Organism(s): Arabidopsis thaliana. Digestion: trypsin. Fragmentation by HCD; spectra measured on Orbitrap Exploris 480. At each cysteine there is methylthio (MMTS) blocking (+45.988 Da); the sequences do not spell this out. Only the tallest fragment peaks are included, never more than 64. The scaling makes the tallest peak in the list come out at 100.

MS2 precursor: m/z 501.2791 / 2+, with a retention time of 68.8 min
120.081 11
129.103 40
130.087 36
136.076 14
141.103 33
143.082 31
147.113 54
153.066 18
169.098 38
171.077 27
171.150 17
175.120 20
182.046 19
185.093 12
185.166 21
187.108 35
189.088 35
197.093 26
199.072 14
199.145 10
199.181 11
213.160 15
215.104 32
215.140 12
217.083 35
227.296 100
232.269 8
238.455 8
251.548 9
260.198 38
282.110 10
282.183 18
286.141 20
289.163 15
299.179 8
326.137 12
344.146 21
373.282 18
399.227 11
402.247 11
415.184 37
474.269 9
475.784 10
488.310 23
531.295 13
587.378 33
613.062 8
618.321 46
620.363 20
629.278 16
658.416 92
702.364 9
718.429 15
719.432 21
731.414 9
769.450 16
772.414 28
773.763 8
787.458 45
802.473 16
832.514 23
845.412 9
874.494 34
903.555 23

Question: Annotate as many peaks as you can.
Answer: 129.10 y1-H2O, 130.09 y1-NH3, 147.11 y1, 187.11 a2, 197.09 b2-H2O, 215.10 b2, 260.20 y2, 286.14 int. AVD, 326.14 b3-H2O, 344.15 b3, 373.28 y3, 399.23 int. AVDI, 415.18 b4, 488.31 y4, 587.38 y5, 629.28 b6, 658.42 y6, 769.45 y7-H2O, 787.46 y7, 874.49 y8

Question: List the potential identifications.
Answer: (+26)-TSEAVDILK - highly likely, 90%

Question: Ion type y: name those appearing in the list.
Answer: y1, y2, y3, y4, y5, y6, y7 and y8.

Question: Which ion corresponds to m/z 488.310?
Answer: The identity of the m/z 488.310 peak is y4: the last 4 residues (DILK), charge 1+.

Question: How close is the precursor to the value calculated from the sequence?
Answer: Computed m/z 501.2793, giving -0.4 ppm error.